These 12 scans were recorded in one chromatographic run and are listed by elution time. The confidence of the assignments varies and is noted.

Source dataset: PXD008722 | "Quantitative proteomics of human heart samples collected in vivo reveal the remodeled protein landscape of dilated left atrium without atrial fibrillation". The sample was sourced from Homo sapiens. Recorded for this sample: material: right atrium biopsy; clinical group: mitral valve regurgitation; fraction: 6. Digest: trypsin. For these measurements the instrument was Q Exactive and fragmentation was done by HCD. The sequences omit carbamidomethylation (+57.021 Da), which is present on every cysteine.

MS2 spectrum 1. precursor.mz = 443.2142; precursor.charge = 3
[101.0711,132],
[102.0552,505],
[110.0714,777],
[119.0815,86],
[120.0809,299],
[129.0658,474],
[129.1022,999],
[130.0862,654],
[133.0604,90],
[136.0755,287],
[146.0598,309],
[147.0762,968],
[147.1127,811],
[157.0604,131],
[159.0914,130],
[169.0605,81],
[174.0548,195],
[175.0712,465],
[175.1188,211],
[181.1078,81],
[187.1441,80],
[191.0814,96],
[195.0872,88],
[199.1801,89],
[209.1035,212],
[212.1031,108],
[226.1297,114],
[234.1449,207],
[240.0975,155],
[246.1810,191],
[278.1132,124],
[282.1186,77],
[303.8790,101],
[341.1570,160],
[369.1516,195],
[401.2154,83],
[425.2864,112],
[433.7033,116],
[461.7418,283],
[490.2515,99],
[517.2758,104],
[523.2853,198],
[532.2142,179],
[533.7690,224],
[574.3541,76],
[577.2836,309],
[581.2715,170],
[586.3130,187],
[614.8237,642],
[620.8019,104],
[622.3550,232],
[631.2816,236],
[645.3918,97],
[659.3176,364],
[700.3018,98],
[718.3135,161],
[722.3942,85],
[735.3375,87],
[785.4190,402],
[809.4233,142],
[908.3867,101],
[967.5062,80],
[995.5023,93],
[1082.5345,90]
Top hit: SSSSGHYVSW[Trp->Kynurenin]VK (strong)
Mods: oxidation to kynurenine on W10
Calculated monoisotopic mass: 1326.6204 Da
Error: +0.3 ppm
From protein: Ubiquitin carboxyl-terminal hydrolase 14 (USP14, P54578)
Location: 430-441
Labelled peaks:
110.0714 imm. H
129.1022 y1-18
130.0862 y1-17
136.0755 imm. Y
147.0762 a2
147.1127 y1
157.0604 b2-18
159.0914 imm. W
175.0712 b2
195.0872 GH internal
246.1810 y2
278.1132 SW[Trp->Kynurenin] internal
282.1186 SGH internal
369.1516 SSGH internal
461.7418 y7^2
490.2515 y8^2
523.2853 y4
533.7690 y9^2
577.2836 y10^2
620.8019 y11^2
622.3550 y5
785.4190 y6

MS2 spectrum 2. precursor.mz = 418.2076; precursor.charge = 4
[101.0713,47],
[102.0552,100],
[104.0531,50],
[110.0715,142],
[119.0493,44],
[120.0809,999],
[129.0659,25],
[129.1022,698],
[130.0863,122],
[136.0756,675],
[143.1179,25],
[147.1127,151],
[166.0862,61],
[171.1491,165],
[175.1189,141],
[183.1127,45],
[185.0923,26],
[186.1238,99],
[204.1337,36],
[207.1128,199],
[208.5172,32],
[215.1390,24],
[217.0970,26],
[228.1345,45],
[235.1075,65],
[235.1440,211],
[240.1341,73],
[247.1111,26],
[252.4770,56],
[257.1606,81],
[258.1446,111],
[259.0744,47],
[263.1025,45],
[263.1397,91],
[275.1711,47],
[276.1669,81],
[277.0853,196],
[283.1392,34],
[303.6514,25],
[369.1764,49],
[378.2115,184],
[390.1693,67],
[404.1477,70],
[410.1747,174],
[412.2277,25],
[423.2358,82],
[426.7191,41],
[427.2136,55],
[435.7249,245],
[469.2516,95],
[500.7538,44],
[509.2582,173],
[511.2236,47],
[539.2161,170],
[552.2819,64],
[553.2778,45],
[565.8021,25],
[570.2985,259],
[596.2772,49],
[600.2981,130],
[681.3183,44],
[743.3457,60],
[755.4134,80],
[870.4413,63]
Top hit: YVM[Oxidation]ELFDGKTGHQK with an M+1 precursor (very strong)
Mods: oxidation on M3
Calculated monoisotopic mass: 1667.7977 Da
From protein: Myomesin-1 (MYOM1, P52179)
Location: 1529-1542
Labelled peaks:
101.0713 imm. Q
102.0552 imm. E
104.0531 imm. M
110.0715 imm. H
120.0809 imm. F
129.1022 y1-18
130.0863 y1-17
136.0756 imm. Y
147.1127 y1
186.1238 GK internal
235.1075 FD-28 internal
235.1440 a2
247.1111 VM[Oxidation] internal
252.4770 y7^3
257.1606 y2-18
258.1446 y2-17
259.0744 M[Oxidation]E-18 internal
263.1025 FD internal
263.1397 b2
275.1711 y2
277.0853 M[Oxidation]E internal
378.2115 y7^2
390.1693 M[Oxidation]EL internal
410.1747 b3
412.2277 y3
426.7191 y8-18^2
427.2136 y8-17^2
435.7249 y8^2
469.2516 y4
509.2582 y9^2
511.2236 a4
539.2161 b4
553.2778 y5-17
565.8021 y10^2
570.2985 y5
755.4134 y7
870.4413 y8

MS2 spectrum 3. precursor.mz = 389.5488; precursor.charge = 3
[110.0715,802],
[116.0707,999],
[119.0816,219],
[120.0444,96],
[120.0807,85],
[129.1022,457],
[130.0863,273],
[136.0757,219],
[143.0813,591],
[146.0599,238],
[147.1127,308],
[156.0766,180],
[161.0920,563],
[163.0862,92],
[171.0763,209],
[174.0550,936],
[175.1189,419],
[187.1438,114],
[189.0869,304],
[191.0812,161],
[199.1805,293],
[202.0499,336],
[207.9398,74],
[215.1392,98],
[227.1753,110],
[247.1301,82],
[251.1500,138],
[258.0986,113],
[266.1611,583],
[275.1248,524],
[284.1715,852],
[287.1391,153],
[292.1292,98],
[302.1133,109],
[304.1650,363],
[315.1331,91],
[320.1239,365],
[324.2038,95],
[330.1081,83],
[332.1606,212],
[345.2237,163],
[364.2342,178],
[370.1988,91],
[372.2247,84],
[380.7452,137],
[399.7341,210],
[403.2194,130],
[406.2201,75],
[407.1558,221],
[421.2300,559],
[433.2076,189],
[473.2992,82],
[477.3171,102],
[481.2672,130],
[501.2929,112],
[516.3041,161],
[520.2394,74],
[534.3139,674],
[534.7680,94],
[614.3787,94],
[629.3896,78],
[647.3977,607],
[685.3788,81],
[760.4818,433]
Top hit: STW[Dioxidation]LILHHK (strong)
Mods: dioxidation on W3
Calculated monoisotopic mass: 1165.6244 Da
Error: +0.2 ppm
From protein: Cytochrome b5 (CYB5A, P00167)
Location: 25-33
Labelled peaks:
110.0715 imm. H
129.1022 y1-18
130.0863 y1-17
147.1127 y1
161.0920 a2
171.0763 b2-18
189.0869 b2
266.1611 y2-18
284.1715 y2
324.2038 y5^2
364.2342 ILH internal
380.7452 y6^2
403.2194 y3-18
407.1558 b3
421.2300 y3
433.2076 TW[Dioxidation]L internal
477.3171 LILH internal
481.2672 y7-17^2
501.2929 ILHH internal
516.3041 y4-18
520.2394 b4
534.3139 y4
647.3977 y5
760.4818 y6

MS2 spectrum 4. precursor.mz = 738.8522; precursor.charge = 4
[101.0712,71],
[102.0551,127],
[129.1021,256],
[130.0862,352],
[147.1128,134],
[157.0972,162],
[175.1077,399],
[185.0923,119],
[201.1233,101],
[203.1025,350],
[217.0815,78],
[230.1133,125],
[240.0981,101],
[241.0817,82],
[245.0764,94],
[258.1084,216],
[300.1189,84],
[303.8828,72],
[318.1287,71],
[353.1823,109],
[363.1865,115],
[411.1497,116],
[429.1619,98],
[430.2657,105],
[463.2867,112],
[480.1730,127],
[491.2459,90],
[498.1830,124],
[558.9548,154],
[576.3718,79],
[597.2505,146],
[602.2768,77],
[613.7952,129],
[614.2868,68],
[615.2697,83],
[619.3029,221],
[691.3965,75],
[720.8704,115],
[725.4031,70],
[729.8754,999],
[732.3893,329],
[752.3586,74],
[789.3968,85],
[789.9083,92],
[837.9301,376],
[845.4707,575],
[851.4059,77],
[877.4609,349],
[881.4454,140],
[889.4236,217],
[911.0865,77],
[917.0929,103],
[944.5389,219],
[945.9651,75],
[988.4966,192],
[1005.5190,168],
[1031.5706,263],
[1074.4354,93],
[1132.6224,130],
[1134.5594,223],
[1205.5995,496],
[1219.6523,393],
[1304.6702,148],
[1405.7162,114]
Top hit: TTDEGAKNNEESPTATVAEQGEDITSKK with an M+2 precursor (very strong)
Mods: none
Calculated monoisotopic mass: 2949.3687 Da
From protein: Peptidyl-prolyl cis-trans isomerase FKBP5 (FKBP5, Q13451)
Location: 2-29
Labelled peaks:
101.0712 imm. Q
102.0551 imm. E
129.1021 y1-18
130.0862 y1-17
147.1128 y1
175.1077 a2
185.0923 b2-18
201.1233 TV internal
203.1025 b2
217.0815 TD internal
230.1133 EQ-28 internal
240.0981 EQ-18 internal
245.0764 DE internal
258.1084 EQ internal
300.1189 b3-18
318.1287 b3
429.1619 b4-18
430.2657 ITSK internal
463.2867 y4
558.9548 y16^3
576.3718 y5
691.3965 y6
729.8754 y14-18^2
789.3968 y15^2
837.9301 y16^2
877.4609 y8
881.4454 y17^2
945.9651 y18^2
988.4966 y9-17
1005.5190 y9
1134.5594 y10
1205.5995 y11
1304.6702 y12
1405.7162 y13

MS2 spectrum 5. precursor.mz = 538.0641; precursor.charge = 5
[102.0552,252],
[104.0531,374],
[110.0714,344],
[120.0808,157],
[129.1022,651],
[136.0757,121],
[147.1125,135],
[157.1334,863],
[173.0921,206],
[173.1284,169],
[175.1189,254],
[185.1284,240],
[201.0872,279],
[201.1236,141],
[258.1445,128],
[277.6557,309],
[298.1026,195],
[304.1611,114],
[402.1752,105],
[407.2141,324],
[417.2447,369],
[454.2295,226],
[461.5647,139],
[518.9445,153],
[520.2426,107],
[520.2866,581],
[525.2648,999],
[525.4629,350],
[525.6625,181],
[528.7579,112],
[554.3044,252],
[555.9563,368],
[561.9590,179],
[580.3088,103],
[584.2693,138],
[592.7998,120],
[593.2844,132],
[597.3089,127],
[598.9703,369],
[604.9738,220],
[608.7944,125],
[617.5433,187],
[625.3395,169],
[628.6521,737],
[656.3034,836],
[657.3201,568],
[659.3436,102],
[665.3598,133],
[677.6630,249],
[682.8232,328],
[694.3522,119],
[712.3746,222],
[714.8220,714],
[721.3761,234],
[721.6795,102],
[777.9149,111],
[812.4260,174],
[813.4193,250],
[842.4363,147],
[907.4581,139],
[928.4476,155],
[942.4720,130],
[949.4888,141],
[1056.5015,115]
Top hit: AITD[Dehydrated]AAMM[Oxidation]AEELKKEQDTSAHLER (weak) or AIT[Dehydrated]DAAMM[Oxidation]AEELKKEQDTSAHLER (very weak) or AIT[Dehydrated]DAAM[Oxidation]MAEELKKEQDTSAHLER (very weak)
Positional isomers that this scan does not fully resolve.
Labelled peaks (top candidate):
102.0552 imm. E
104.0531 imm. M
110.0714 imm. H
157.1334 a2
173.0921 AE-28 internal
175.1189 y1
185.1284 b2
201.0872 AE internal
258.1445 KE internal
277.6557 y4^2
304.1611 y2
407.2141 y7^2
417.2447 y3
454.2295 b5
518.9445 y13^3
520.2426 y9-17^2
525.2648 b6
528.7579 y9^2
554.3044 y4
561.9590 y14^3
584.2693 y10-18^2
604.9738 y15^3
625.3395 y5
628.6521 y16^3
656.3034 b7
657.3201 y11^2
677.6630 y17^3
712.3746 y6
721.3761 y12^2
777.9149 y13^2
813.4193 y7
842.4363 y14^2
928.4476 y8
942.4720 y16^2
1056.5015 y9

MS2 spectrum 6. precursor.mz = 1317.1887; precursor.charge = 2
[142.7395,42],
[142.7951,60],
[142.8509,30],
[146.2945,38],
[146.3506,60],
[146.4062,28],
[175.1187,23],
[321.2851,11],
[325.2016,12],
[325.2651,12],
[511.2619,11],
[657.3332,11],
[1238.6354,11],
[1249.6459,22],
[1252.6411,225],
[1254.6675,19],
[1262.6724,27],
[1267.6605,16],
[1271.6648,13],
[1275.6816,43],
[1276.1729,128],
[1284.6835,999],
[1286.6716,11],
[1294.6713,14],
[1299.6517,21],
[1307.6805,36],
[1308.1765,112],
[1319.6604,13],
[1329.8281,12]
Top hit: GSSFQTVSALHRENLNKLM[Oxidation]TNLR with an M+1 precursor (weak)
Labelled peaks:
175.1187 y1
1271.6648 b12
1284.6835 parent-64^2
1307.6805 parent-18^2
1308.1765 parent-17^2

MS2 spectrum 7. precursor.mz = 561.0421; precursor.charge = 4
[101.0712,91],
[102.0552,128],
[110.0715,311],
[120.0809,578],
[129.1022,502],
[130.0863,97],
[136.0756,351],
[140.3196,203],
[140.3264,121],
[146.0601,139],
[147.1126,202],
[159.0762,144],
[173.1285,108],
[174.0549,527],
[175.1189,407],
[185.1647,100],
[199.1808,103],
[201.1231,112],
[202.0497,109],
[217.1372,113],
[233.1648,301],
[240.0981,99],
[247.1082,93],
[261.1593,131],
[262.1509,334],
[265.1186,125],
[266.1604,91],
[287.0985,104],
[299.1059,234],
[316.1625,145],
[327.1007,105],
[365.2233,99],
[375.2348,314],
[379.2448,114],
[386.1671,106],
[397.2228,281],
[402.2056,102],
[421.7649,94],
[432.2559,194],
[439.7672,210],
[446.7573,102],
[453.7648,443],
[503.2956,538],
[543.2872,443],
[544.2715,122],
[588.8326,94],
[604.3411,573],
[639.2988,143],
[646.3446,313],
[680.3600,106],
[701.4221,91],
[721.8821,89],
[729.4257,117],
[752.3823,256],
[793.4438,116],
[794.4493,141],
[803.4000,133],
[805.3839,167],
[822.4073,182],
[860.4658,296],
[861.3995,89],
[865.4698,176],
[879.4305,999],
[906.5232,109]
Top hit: HKIPVM[Oxidation]ALVGNDAGW[Dioxidation]TQISR (strong)
Mods: oxidation on M6 and dioxidation on W15
Calculated monoisotopic mass: 2240.1372 Da
Error: +0.9 ppm
From protein: 2-hydroxyacyl-CoA lyase 2 (ILVBL, A1L0T0)
Location: 537-556
Labelled peaks:
101.0712 imm. Q
110.0715 imm. H
175.1189 y1
262.1509 y2
266.1604 b2
287.0985 GND internal
375.2348 y3
379.2448 b3
386.1671 VGND internal
397.2228 b7^2
453.7648 b8^2
503.2956 y4
588.8326 b11^2
604.3411 y5
646.3446 b12^2
793.4438 b7
805.3839 y6-17
822.4073 y6
879.4305 y7
906.5232 b8

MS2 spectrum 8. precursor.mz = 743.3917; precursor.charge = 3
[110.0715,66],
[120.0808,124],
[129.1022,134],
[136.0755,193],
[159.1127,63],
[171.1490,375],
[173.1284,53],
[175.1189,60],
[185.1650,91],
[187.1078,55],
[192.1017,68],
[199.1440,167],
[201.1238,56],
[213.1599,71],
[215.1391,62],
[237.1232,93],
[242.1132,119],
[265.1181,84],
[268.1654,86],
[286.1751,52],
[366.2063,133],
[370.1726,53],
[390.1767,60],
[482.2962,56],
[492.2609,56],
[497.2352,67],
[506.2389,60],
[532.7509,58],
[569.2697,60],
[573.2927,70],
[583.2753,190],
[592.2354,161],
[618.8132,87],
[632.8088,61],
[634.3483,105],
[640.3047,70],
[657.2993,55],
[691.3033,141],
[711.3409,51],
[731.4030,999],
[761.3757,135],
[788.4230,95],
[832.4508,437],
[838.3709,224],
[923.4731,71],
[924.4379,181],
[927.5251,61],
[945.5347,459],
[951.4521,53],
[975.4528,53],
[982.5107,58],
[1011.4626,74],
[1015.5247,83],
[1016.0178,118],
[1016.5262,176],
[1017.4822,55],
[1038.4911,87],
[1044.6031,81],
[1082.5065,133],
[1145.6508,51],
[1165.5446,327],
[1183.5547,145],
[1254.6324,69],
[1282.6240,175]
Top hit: RMVWSTYSATVLTPGTTVTR with an M+1 precursor (very strong)
Mods: none
Calculated monoisotopic mass: 2226.1467 Da
From protein: Titin (TTN, Q8WZ42)
Location: 19267-19286
Labelled peaks:
136.0755 imm. Y
173.1284 TV-28 internal
175.1189 y1
185.1650 VL-28 internal
201.1238 TV internal
213.1599 VL internal
215.1391 LT internal
237.1232 TY-28 internal
265.1181 TY internal
366.2063 y7^2
497.2352 b8-18^2
506.2389 b8^2
532.7509 b9-18^2
573.2927 b4
583.2753 b10-18^2
632.8088 b11-18^2
634.3483 y6
731.4030 y7
761.3757 b6
832.4508 y8
924.4379 b7
927.5251 y9-18
945.5347 y9
1011.4626 b8
1044.6031 y10
1082.5065 b9
1145.6508 y11
1165.5446 b10-18
1183.5547 b10
1254.6324 a11
1282.6240 b11

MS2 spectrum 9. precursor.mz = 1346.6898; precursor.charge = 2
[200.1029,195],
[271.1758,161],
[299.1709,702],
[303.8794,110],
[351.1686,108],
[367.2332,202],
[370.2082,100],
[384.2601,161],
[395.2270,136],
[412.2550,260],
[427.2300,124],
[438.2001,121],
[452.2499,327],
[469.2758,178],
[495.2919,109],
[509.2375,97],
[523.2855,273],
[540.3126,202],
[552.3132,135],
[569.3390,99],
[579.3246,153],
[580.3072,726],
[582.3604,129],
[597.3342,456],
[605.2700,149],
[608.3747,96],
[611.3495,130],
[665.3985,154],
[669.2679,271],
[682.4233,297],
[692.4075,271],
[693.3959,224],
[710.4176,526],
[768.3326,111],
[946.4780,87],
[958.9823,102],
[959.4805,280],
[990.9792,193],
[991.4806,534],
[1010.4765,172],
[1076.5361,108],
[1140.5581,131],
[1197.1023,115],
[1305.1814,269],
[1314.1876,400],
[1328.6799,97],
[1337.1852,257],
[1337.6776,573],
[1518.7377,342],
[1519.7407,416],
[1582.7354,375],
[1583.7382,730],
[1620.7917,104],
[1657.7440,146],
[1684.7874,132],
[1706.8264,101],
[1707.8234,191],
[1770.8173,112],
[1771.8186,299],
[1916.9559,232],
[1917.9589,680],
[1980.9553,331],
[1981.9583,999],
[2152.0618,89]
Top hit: QAVLGAGLPISTPCTTINKVCASGM[Oxidation]K with an M+2 precursor (very strong)
Mods: oxidation on M25
Calculated monoisotopic mass: 2689.3601 Da
From protein: Acetyl-CoA acetyltransferase, mitochondrial (ACAT1, P24752)
Location: 106-131
Labelled peaks:
200.1029 b2
271.1758 a3
299.1709 b3
351.1686 y3
384.2601 a4
395.2270 b4-17
412.2550 b4
438.2001 y4
452.2499 b5-17
469.2758 b5
509.2375 y5
523.2855 b6-17
540.3126 b6
569.3390 a7
579.3246 b7-18
580.3072 b7-17
597.3342 b7
605.2700 y6-64
669.2679 y6
682.4233 a8
692.4075 b8-18
693.3959 b8-17
710.4176 b8
768.3326 y7
946.4780 y9-64
958.9823 y18-64^2
959.4805 y18-64^2 iso1
990.9792 y18^2
991.4806 y18^2 iso1
1010.4765 y9
1518.7377 y14-64
1519.7407 y14-64 iso1
1582.7354 y14
1583.7382 y14 iso1
1706.8264 y16-64
1707.8234 y16-64 iso1
1770.8173 y16
1771.8186 y16 iso1
1916.9559 y18-64
1917.9589 y18-64 iso1
1980.9553 y18
1981.9583 y18 iso1

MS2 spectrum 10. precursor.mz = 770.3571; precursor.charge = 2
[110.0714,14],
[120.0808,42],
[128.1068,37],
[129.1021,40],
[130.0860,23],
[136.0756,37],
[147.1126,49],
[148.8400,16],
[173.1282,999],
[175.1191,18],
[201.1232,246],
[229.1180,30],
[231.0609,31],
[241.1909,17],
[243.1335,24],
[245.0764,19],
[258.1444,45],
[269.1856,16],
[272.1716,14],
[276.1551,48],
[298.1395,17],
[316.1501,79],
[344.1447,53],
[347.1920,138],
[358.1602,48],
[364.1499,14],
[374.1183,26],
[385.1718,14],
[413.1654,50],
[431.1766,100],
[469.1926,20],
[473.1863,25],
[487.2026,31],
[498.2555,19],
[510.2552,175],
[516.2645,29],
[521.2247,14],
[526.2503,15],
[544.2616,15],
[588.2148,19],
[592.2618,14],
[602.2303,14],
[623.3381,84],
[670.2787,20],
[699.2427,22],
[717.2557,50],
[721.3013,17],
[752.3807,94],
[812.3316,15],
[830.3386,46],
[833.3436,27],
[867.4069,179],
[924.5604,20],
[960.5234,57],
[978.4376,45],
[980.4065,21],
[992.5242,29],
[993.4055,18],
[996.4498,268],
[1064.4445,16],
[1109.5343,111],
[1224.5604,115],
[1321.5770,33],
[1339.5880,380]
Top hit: SIDDLEDELYAQ[Deamidated]K (very strong)
Mods: deamidation on Q12
Calculated monoisotopic mass: 1538.6988 Da
Error: +0.6 ppm
From protein: Tropomyosin alpha-1 chain (TPM1, P09493)
Location: 252-264
Labelled peaks:
129.1021 y1-18
130.0860 y1-17
136.0756 imm. Y
147.1126 y1
173.1282 a2
201.1232 b2
229.1180 ID internal
231.0609 DD internal
243.1335 LE internal
245.0764 ED internal
258.1444 y2-18
276.1551 y2
298.1395 b3-18
316.1501 b3
344.1447 IDD internal
347.1920 y3
358.1602 DLE internal
364.1499 YAQ[Deamidated] internal
374.1183 EDE internal
413.1654 b4-18
431.1766 b4
473.1863 DDLE internal
487.2026 LEDE internal
510.2552 y4
516.2645 a5
521.2247 DELY internal
526.2503 b5-18
544.2616 b5
623.3381 y5
752.3807 y6
867.4069 y7
978.4376 y8-18
996.4498 y8
1109.5343 y9
1224.5604 y10
1321.5770 y11-18
1339.5880 y11

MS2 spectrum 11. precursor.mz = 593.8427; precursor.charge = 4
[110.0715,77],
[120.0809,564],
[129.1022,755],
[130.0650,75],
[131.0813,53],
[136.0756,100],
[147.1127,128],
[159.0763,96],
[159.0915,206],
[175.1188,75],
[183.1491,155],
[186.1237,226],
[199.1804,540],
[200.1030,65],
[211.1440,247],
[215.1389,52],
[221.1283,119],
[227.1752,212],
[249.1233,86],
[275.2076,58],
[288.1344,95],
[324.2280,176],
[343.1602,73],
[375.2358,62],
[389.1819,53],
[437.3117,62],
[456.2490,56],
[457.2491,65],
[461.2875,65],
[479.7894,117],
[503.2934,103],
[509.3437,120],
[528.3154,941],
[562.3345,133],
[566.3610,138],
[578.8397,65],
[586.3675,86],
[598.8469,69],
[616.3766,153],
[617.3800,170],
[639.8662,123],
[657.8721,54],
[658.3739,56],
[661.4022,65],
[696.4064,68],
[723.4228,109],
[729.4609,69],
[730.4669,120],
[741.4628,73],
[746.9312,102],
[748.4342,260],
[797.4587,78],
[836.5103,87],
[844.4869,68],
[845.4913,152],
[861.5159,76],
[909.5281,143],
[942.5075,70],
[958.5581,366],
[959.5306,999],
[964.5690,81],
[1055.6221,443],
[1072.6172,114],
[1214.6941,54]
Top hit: GKPLILEGTFTGTPPISVTWKK with an M+2 precursor (very strong)
Mods: none
Calculated monoisotopic mass: 2369.3359 Da
From protein: Titin (TTN, Q8WZ42)
Location: 8809-8830
Labelled peaks:
120.0809 imm. F
129.1022 y1-18
131.0813 GT-28 internal
147.1127 y1
159.0763 GT internal
159.0915 imm. W
183.1491 PL-28 internal
186.1237 b2
199.1804 LI-28 internal
211.1440 PL internal
221.1283 TF-28 internal
227.1752 LI internal
249.1233 TF internal
275.2076 y2
288.1344 TW internal
324.2280 PLI internal
437.3117 PLIL internal
461.2875 y3
479.7894 y8^2
509.3437 b5
528.3154 y9^2
562.3345 y4
578.8397 y10^2
657.8721 y12^2
658.3739 y12^2 iso1
661.4022 y5
748.4342 y6
844.4869 y7-17
845.4913 y7-17 iso1
861.5159 y7
1055.6221 y9

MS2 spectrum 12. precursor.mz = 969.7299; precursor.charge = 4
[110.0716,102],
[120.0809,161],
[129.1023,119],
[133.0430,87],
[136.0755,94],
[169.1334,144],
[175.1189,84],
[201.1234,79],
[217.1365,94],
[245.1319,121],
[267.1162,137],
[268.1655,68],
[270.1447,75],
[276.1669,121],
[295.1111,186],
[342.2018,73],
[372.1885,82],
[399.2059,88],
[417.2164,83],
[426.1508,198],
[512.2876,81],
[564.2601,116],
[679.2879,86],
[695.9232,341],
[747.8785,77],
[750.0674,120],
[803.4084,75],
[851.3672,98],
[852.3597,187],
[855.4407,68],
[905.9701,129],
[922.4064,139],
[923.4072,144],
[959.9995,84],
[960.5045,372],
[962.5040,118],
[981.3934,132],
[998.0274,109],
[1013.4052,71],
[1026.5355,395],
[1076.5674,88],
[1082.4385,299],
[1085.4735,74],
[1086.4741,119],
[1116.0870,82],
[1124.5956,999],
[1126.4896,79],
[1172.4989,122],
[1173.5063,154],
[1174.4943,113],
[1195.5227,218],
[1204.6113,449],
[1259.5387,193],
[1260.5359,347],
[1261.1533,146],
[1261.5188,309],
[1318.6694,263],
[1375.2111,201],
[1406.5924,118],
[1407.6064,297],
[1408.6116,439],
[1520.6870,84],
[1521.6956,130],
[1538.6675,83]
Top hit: M[Oxidation]FMSELSGNIIDICPVGALTSKPYAFTARPWETR with an M+1 precursor (strong)
Mods: oxidation on M1
Calculated monoisotopic mass: 3873.8892 Da
From protein: NADH-ubiquinone oxidoreductase 75 kDa subunit, mitochondrial (NDUFS1, P28331)
Location: 213-246
Labelled peaks:
120.0809 imm. F
133.0430 imm. C(cam)
136.0755 imm. Y
175.1189 y1
201.1234 LS internal
267.1162 a2
276.1669 y2
295.1111 b2
342.2018 IID internal
372.1885 LSGN internal
426.1508 b3
747.8785 y12^2
750.0674 y20^3
803.4084 y21^3
855.4407 y14^2
905.9701 y15^2
962.5040 y16^2
998.0274 y17^2
1013.4052 b9
1026.5355 y18^2
1116.0870 y20-17^2
1124.5956 y20^2
1126.4896 b10
1204.6113 y21^2
1261.1533 y22^2
1318.6694 y23^2
1375.2111 y24^2